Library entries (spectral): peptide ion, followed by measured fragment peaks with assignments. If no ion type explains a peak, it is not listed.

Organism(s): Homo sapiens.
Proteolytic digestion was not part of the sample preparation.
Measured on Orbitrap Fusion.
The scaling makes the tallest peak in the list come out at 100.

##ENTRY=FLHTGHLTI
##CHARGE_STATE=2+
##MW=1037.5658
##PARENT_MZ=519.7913
       m/z      Abund assignment
--------------------------------
    86.097         11 L/I immonium
   110.071          6 H immonium
   120.081          6 F immonium
   132.102          3       y(1)
   215.139          1   y(2)-H2O
   233.150          4       y(2)
   233.165          3       a(2)
   296.136          2 HTG internal
   380.710          1 y(7)-H2O^2
   398.219          2       b(3)
   409.220          1 LHTG internal
   433.195          2 HTGH internal
   665.350          3       a(6)
   693.346          8       b(6)
   760.412          1   y(7)-H2O
   778.423          9       y(7)
   806.430          5       b(7)
   889.468          2   b(8)-H2O
   907.479          6       b(8)
  1038.573        100     parent
END
Confidence: 99%

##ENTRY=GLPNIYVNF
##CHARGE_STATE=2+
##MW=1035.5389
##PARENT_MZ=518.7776
       m/z      Abund assignment
--------------------------------
    86.096         59 L/I immonium
    87.055         13 N immonium
   120.081         87 F immonium
   136.076         24 Y immonium
   143.118         62       a(2)
   166.086         65       y(1)
   171.113         21       b(2)
   184.108          7 PN-CO internal
   212.103         93 PN internal
   214.118          9 VN internal
   235.145         12 YV-CO internal
   263.103         23   y(2)-NH3
   263.139          7 YV internal
   280.129         53       y(2)
   325.187         72 LPN internal
   362.172          9   y(3)-NH3
   377.182          8 YVN internal
   379.198         14       y(3)
   382.209         11       b(4)
   467.298         14       a(5)
   478.267         11   b(5)-NH3
   488.251         50 PNIY internal
   495.293         73       b(5)
   525.235          8   y(4)-NH3
   542.262         64       y(4)
   587.320         40 PNIYV internal
   630.362          7       a(6)
   658.357         38       b(6)
   701.362         23 PNIYVN internal
   729.430          8       a(7)
   757.424         41       b(7)
   849.415         31   y(7)-NH3
   854.440         16   b(8)-NH3
   866.440        100       y(7)
   871.468         23       b(8)
END
Confidence: 99%

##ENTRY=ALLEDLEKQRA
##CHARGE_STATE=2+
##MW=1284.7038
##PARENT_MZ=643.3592
       m/z      Abund assignment
--------------------------------
   157.133          3       a(2)
   185.128          3       b(2)
   502.310          2       y(4)
   631.352          2       y(5)
   744.436          4       y(6)
   859.463          5       y(7)
   988.505          8       y(8)
  1101.588         10       y(9)
  1214.675          2      y(10)
  1285.713        100     parent
END
Confidence: 99%